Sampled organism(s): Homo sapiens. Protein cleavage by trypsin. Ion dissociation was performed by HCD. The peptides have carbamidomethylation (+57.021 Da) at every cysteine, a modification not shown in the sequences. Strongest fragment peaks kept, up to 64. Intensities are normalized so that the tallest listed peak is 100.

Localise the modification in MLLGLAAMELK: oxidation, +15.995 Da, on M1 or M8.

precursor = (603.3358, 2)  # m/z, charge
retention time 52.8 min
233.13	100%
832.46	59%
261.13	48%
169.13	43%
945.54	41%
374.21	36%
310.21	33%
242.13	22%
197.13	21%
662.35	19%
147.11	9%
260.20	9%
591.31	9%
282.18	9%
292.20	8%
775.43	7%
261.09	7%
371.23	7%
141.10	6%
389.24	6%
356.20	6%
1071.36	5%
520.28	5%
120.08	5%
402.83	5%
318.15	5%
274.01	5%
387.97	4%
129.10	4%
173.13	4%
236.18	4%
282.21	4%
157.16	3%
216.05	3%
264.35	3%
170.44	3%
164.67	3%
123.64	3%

ion(s): b_2 at 261.13, y_8 at 832.46 and y_9 at 945.54 | fits: M1 | does not fit: M8. It is on M1, making the peptide M[+15.9949]LLGLAAMELK.

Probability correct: 99%
Annotated peaks:
233.13 → a_2
832.46 → y_8
261.13 → b_2
945.54 → y_9
374.21 → b_3
310.21 → b_3-CH4SO
197.13 → b_2-CH4SO
662.35 → y_6
147.11 → y_1
260.20 → y_2
591.31 → y_5
261.09 → internal ME
371.23 → y_3-H2O
389.24 → y_3
356.20 → b_3-H2O
520.28 → y_4
129.10 → y_1-H2O